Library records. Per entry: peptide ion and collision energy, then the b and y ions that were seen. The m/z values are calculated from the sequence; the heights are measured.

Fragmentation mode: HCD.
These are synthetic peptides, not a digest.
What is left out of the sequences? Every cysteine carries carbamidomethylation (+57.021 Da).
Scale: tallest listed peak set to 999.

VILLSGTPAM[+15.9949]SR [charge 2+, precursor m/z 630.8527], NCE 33
```text
175.1190 -> I=258 y1
213.1598 -> I=999 b2
262.1510 -> I=28 y2
326.2438 -> I=532 b3
439.3279 -> I=34 b4
577.2762 -> I=281 y5
678.3239 -> I=92 y6
735.3454 -> I=403 y7
822.3774 -> I=880 y8
935.4615 -> I=422 y9
1048.5455 -> I=324 y10
```

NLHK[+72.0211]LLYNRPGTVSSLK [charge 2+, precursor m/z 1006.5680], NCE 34
```text
147.1128 -> I=262 y1
347.2289 -> I=150 y3
365.1932 -> I=993 b3
434.2609 -> I=277 y4
565.3093 -> I=712 b4
678.3933 -> I=425 b5
788.4512 -> I=216 y8
791.4774 -> I=244 b6
824.4750 -> I=152 y14++
893.0045 -> I=472 y15++
1058.5953 -> I=314 y10
1221.6586 -> I=900 y11
1224.6848 -> I=201 b9
1334.7427 -> I=662 y12
1447.8268 -> I=999 y13
1647.9429 -> I=603 y14
```

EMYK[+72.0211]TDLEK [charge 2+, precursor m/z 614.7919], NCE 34
```text
147.1128 -> I=245 y1
261.0904 -> I=142 b2
276.1554 -> I=172 y2
389.2395 -> I=275 y3
403.2187 -> I=49 y6++
484.7504 -> I=167 y7++
504.2664 -> I=266 y4
550.2706 -> I=46 y8++
605.3141 -> I=999 y5
805.4302 -> I=651 y6
968.4935 -> I=641 y7
1099.5339 -> I=35 y8
```

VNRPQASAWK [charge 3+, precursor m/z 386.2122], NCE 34
```text
147.1128 -> I=999 y1
214.1186 -> I=47 b2
298.1692 -> I=54 b5++
333.1921 -> I=723 y2
370.2197 -> I=126 b3
404.2292 -> I=156 y3
467.2725 -> I=142 b4
472.2591 -> I=165 y8++
491.2613 -> I=220 y4
529.2805 -> I=607 y9++
562.2984 -> I=127 y5
595.3311 -> I=56 b5
787.4097 -> I=182 y7
```

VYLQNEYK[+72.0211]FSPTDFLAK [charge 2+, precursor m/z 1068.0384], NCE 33
```text
147.1128 -> I=85 y1
218.1499 -> I=124 y2
331.2340 -> I=182 y3
478.3024 -> I=330 y4
593.3293 -> I=104 y5
694.3770 -> I=25 y6
721.3535 -> I=11 b11++
791.4298 -> I=474 y7
878.4618 -> I=369 y8
1018.5042 -> I=9 y16++
1025.5303 -> I=999 y9
```

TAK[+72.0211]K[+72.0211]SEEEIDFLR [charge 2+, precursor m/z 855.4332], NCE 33
```text
173.0921 -> I=28 b2
175.1190 -> I=120 y1
288.2030 -> I=65 y2
373.2082 -> I=296 b3
435.2714 -> I=174 y3
550.2984 -> I=112 y4
573.3243 -> I=39 b4
663.3824 -> I=84 y5
669.3328 -> I=10 y10++
769.3909 -> I=75 y11++
792.4250 -> I=115 y6
921.4677 -> I=156 y7
1047.4840 -> I=10 b8
1050.5103 -> I=181 y8
1137.5422 -> I=999 y9
1337.6583 -> I=559 y10
1537.7744 -> I=77 y11
```